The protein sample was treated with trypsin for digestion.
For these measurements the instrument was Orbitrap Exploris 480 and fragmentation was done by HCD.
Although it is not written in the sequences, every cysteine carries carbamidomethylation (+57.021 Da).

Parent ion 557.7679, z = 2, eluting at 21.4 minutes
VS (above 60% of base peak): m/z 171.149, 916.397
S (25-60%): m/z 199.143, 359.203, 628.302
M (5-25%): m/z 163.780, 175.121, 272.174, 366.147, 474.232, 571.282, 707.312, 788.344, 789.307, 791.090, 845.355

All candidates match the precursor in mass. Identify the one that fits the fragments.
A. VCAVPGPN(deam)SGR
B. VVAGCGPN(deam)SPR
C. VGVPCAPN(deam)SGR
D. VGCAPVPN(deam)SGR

B

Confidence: 0.99
Fragment annotation: 171.149 is a2 | 916.397 is y9 | 359.203 is y3 | 199.143 is b2 | 628.302 is y6 | 845.355 is y8 | 571.282 is y5 | 474.232 is y4 | 272.174 is y2 | 175.121 is y1 | 788.344 is y7